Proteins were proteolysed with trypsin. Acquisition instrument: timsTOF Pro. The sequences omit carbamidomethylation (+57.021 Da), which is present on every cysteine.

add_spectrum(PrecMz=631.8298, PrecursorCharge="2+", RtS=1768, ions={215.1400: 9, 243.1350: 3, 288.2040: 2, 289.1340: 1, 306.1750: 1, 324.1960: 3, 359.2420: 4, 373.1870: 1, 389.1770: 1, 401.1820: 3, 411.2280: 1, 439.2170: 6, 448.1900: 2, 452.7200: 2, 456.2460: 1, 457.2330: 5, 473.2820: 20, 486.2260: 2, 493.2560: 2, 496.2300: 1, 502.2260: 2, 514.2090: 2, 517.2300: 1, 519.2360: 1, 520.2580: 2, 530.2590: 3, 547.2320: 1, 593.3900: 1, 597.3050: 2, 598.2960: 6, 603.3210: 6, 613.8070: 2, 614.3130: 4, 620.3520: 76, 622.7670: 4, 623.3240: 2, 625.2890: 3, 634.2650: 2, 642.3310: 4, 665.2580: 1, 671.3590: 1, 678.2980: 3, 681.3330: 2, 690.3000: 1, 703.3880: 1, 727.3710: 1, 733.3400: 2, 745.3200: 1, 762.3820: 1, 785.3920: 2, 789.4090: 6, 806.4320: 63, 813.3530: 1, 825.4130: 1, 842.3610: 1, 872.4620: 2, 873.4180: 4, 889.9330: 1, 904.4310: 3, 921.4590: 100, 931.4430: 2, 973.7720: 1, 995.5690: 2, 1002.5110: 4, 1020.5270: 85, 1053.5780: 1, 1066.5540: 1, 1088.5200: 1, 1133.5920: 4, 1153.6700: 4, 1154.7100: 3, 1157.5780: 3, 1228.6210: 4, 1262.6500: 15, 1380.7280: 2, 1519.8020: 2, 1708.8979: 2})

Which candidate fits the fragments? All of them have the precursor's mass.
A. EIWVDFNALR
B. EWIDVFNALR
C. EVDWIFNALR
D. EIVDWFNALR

It's D: EIVDWFNALR. Count the b and y ions that match: 9 for A, 7 for B, 7 for C and 12 for D.

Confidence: high
What each peak is:
215.1400,a2
243.1350,b2
288.2040,y2
324.1960,b3-H2O
359.2420,y3
401.1820,internal VDW
439.2170,b4-H2O
452.7200,y7-NH3^2
457.2330,b4
473.2820,y4
519.2360,internal WFNA
603.3210,y5-NH3
620.3520,y5
623.3240,precursor-NH3^2
625.2890,b5-H2O
789.4090,y6-NH3
806.4320,y6
904.4310,b7
921.4590,y7
1002.5110,y8-H2O
1020.5270,y8
1088.5200,b9
1133.5920,y9
1262.6500,precursor